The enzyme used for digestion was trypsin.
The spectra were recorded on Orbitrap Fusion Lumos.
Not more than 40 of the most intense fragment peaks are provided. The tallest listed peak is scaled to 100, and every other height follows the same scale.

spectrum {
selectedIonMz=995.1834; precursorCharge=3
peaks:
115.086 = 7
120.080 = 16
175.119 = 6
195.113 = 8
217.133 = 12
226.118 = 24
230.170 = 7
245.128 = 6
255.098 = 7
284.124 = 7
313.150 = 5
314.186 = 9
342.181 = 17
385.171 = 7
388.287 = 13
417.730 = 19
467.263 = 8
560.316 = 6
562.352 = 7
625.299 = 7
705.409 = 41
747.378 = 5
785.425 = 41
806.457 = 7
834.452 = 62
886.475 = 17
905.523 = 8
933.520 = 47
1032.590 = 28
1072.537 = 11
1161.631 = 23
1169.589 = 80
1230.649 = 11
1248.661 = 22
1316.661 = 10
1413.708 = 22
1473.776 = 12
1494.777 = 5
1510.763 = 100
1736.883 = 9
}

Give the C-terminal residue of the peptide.
That is arginine (R).

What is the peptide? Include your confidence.
[Acetyl]-TEK[TMTpro]EVVESPQPPFPGETPQSGLQR (99%)

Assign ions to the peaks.
120.080 (imm F); 175.119 (y1+); 195.113 (int. PP); 217.133 (int. PF-CO); 226.118 (int. PQ); 245.128 (int. PF); 255.098 (b2-H2O+); 284.124 (int. PGE); 313.150 (int. SPQ); 342.181 (int. PPF); 385.171 (int. PGET); 417.730 (b4++); 467.263 (b5++); 560.316 (y5+); 562.352 (int. EK[TMTpro]); 625.299 (int. PPFPGE); 705.409 (b3+); 747.378 (y14-NH3++); 785.425 (y7+); 806.457 (a4+); 834.452 (b4+); 886.475 (y8+); 905.523 (a5+); 933.520 (b5+); 1032.590 (b6+); 1072.537 (y10+); 1161.631 (b7+); 1169.589 (y11+); 1230.649 (b8-H2O+); 1248.661 (b8+); 1316.661 (y12+); 1413.708 (y13+); 1473.776 (b10+); 1510.763 (y14+)

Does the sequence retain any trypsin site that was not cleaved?
Missed cleavage count: 1; located after K3.

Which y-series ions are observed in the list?
y1, y5, y7, y8, y10, y11, y12, y13 and y14.